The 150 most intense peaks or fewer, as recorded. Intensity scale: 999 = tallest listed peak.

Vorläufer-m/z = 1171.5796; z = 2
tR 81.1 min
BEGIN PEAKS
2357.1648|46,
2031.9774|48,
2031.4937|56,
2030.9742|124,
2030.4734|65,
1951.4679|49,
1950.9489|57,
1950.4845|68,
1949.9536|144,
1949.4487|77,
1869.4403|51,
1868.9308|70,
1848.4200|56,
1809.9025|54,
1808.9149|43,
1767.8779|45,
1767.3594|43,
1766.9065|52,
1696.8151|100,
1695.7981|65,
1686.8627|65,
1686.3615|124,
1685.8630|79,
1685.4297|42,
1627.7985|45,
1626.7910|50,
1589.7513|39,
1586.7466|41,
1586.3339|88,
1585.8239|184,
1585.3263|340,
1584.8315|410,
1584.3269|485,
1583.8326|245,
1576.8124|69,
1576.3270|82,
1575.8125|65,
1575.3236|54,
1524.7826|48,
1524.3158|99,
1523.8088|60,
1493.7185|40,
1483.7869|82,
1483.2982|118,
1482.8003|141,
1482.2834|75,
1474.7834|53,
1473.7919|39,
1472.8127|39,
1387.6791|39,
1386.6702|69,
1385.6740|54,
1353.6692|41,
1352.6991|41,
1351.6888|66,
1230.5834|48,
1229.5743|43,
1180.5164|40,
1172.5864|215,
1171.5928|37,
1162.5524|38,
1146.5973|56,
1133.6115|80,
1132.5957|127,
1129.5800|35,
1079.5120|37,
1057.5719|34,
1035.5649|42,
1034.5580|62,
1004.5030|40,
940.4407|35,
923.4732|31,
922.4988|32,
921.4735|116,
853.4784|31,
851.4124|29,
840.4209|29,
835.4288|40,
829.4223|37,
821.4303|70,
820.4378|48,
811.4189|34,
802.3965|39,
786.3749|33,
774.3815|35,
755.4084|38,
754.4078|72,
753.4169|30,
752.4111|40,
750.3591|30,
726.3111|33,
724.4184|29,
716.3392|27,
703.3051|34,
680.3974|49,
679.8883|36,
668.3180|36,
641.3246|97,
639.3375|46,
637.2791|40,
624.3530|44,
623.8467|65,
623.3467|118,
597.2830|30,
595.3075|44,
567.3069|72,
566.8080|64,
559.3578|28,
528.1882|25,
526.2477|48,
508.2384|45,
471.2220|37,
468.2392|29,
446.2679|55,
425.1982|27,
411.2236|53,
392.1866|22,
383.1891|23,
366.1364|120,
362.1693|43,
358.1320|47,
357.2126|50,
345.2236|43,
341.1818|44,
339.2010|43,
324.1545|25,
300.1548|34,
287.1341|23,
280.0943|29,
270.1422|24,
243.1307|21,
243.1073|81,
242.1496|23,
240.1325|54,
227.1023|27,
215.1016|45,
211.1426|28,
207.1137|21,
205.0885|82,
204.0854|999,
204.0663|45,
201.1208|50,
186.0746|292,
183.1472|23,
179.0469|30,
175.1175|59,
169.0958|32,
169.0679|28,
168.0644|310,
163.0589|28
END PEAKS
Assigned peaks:
* 243.1073 = y2
* 358.1320 = y3
* 471.2220 = y4
* 641.3246 = y6
* 754.4078 = y7
* 853.4784 = y8
* 1229.5743 = y11
* 1385.6740 = y13
* 1626.7910 = y15
* 357.2126 = b3
* 716.3392 = b6
* 829.4223 = b7
* 851.4124 = b15^2
* 240.1325 = b2-H2O
* 339.2010 = b3-H2O
* 468.2392 = b4-H2O
* 811.4189 = b7-H2O
* 940.4407 = b8-NH3
* 786.3749 = b14-NH3^2
* 1162.5524 = parent-H2O^2
* 755.4084 = y7 iso1
* 1230.5834 = y11 iso1
* 1386.6702 = y13 iso1
* 1387.6791 = y13 iso2
* 1627.7985 = y15 iso1
Suggested sequence: EKVETELQGVC(+57.02)DTVLGLLDSH, 90%
Molecular formula: C99H164N26O37S
Theoretical neutral mass: 2341.1471 Da
Precursor mass error: -1.1 ppm
Measured neutral mass: 2341.145 Da

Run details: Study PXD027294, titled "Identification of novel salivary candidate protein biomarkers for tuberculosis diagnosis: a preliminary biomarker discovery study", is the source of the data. Sampled organism(s): Homo sapiens. Sample conditions: material: saliva. The proteins were cleaved with trypsin. These are HCD spectra acquired on Q Exactive.